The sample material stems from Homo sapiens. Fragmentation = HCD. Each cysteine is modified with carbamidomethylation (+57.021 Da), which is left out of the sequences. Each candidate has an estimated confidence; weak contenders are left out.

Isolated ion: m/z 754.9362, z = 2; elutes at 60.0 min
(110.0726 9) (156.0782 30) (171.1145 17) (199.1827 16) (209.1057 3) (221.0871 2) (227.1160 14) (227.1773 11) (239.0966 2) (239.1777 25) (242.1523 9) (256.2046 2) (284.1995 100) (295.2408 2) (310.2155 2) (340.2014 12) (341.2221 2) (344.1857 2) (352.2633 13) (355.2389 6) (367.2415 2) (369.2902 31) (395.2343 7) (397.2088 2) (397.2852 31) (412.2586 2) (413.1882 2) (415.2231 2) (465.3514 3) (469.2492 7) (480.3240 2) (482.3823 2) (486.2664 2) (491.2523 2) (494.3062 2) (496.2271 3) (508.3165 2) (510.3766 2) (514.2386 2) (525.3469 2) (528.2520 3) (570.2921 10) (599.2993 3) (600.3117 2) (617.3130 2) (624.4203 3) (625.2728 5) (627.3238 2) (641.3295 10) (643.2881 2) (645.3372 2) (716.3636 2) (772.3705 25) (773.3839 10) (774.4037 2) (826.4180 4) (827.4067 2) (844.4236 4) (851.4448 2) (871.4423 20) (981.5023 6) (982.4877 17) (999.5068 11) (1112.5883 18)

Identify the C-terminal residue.
H (histidine).

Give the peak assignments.
156.0782: y1 +H, 227.1160: y2 +A, 340.2014: y3 +L, 469.2492: y4 +E, 570.2921: y5 +T, 641.3295: y6 +A, 772.3705: y7 +M, 871.4423: y8 +V, 999.5068: y9 +Q, 1112.5883: y10 +I, 171.1145: b2 +IG, 284.1995: b3 +L, 397.2852: b4 +I, 209.1057: y2-H2O, 491.2523: y9-H2O 2+, 256.2046: a3, 369.2902: a4, 199.1827: int. LI-CO, 227.1773: int. LI, 242.1523: int. IQ, 341.2221: int. IQV, 344.1857: int. TEL, 355.2389: int. IIQ, 415.2231: int. ATEL, 110.0726: imm. H

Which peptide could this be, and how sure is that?
IGLIIQVMATELAH, secure, 99%

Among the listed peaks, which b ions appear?
b2, b3 and b4.

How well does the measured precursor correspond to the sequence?
The theoretical m/z is 754.9289, which gives an error of +9.7 ppm.